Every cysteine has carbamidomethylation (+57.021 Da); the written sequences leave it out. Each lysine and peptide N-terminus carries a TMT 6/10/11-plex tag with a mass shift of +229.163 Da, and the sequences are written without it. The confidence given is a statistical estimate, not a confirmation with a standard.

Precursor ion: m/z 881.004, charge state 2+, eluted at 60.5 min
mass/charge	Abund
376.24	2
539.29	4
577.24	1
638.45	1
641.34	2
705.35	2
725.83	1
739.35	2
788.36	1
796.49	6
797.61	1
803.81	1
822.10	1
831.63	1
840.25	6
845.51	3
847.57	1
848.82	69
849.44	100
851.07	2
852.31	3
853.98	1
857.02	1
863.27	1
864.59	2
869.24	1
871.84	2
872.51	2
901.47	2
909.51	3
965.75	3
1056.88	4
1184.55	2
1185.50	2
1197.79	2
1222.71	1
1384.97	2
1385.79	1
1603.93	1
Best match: M[Oxidation]SIQFLGTVYK
Probability correct: 90%
Monoisotopic mass: 1759.9948 Da
Intensity explained: 11%
Fragment annotation:
| m/z | ion |
|---|---|
| 376.24 | y1 |
| 539.29 | y2 |
| 796.49 | y5 |
| 909.51 | y6 |
| 1184.55 | y8 |
| 852.31 | b5 |
| 965.75 | b6 |
| 871.84 | precursor-H2O²⁺ |
| 797.61 | y5 iso1 |

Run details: The sample analysed here came from Homo sapiens. The study maps proteins near the angiotensin II type 1 receptor (AT1R) after stimulation with six ligands of different bias (full agonist, partial agonist, G protein-biased and beta-arrestin-biased agonists) at 90 s, 10 min and 60 min, using APEX peroxidase proximity labeling in receptor-overexpressing cells. Biotinylated proteins were enriched and quantified by multiplexed TMT proteomics, with four independent experiments per time point. Sample details: material: cells (streptavidin-enriched proximity-labeled proteins); genotype: doxycycline-inducible AT1R-APEX overexpression; extract: biotin-streptavidin enrichment; method: TMT multiplexed labeling, Orbitrap. Digestion protease: trypsin. Fragmentation: CID. The fragment scans are low resolution (about ±0.5 m/z).